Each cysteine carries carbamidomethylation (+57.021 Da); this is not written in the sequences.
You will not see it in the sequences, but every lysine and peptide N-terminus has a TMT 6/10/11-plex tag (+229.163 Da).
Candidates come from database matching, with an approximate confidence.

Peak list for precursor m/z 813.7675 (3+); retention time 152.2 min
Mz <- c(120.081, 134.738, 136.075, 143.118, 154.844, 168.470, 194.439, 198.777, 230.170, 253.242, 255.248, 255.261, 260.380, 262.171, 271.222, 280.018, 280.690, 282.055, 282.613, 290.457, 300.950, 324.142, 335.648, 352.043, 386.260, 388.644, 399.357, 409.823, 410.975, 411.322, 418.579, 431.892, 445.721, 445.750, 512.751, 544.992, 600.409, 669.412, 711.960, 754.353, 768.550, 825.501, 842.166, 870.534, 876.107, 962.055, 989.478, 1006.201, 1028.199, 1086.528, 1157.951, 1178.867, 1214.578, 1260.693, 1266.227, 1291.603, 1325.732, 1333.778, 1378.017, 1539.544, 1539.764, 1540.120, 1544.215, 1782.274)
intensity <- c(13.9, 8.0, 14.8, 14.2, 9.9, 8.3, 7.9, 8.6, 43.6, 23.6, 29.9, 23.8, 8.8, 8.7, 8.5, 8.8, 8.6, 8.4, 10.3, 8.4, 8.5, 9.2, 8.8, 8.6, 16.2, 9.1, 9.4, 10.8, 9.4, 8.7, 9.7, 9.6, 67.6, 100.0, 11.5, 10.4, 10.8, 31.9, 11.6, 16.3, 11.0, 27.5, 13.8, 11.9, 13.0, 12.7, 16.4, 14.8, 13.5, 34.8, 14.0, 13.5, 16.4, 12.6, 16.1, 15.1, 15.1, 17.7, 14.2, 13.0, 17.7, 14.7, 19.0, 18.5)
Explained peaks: {"989.478": "y7", "1086.528": "y8", "1214.578": "y9", "386.260": "b2", "669.412": "b5", "825.501": "b7", "120.081": "imm(F)", "136.075": "imm(Y)", "230.170": "cleaved tag"}
Peptide: VGPVSVGIDATQPTFQFYQR (fairly high, 90%)
Theoretical neutral mass: 2438.2797 Da
Bonds covered: 6 of 19
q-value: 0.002
Protein match: Cathepsin K (A0A3Q2DBK8)
Organism: Cyprinodon variegatus
Order not shown by the fragments: V1-G2, P3-S5, V6-G7, I8-T11, T14-R20

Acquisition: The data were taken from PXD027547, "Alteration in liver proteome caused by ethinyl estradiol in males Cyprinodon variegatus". The sample material stems from Cyprinodon variegatus. Recorded for this sample: run type: fraction series; material: liver; sex: male; TMT mix: 5 ethinyl estradiol 100 ng/L pools and 5 solvent control (DMSO) pools; time: 7 days exposure. The enzyme used for digestion was trypsin. The peptides were measured on LTQ Orbitrap Elite.